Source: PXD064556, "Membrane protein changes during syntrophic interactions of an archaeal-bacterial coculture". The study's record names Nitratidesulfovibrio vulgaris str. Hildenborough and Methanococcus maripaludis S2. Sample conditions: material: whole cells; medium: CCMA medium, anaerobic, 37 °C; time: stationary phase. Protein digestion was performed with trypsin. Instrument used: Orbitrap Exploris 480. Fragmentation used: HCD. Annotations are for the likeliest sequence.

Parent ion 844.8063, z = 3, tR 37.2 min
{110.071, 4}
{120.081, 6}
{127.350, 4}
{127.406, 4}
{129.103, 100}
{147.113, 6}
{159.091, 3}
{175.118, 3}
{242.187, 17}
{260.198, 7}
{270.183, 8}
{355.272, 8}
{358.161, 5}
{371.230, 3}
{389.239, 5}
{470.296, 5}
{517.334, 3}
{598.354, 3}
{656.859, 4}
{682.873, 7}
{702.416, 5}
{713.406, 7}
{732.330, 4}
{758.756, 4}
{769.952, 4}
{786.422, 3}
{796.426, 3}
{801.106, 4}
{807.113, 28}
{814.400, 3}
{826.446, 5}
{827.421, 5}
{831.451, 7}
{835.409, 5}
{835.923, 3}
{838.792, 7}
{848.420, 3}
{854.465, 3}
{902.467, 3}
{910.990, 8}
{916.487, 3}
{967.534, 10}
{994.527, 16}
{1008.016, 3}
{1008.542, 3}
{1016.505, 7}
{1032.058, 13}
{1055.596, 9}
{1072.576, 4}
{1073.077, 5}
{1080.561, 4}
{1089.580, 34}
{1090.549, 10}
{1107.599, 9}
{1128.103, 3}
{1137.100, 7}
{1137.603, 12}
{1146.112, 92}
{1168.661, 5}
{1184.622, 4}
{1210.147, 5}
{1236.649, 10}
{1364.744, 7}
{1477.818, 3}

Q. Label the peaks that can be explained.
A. 147.113: y1+; 260.198: y2+; 389.239: y3+; 517.334: y4+; 702.416: y6+; 831.451: y7+; 994.527: y8+; 1107.599: y9+; 1236.649: y10+; 1364.744: y11+; 682.873: y11++; 1477.818: y12+; 910.990: y15++; 967.534: y16++; 1032.058: y17++; 1089.580: y18++; 1146.112: y19++; 1210.147: y20++; 807.113: y20+++; 242.187: b2+; 355.272: b3+; 470.296: b4+; 1168.661: b10+; 713.406: b12++; 769.952: b13++; 1008.542: b17++; 1072.576: b18++; 1137.100: b19++; 129.103: y1-H2O+; 371.230: y3-H2O+; 902.467: y15-NH3++; 1080.561: y18-H2O++; 1137.603: y19-NH3++; 1128.103: b19-H2O++; 1184.622: b20-H2O++; 838.792: p-H2O+++; 358.161: int(LDE); 1073.077: b18++ iso1

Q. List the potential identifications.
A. {"IKLDEINTQIKELYENAKELK": "99%"}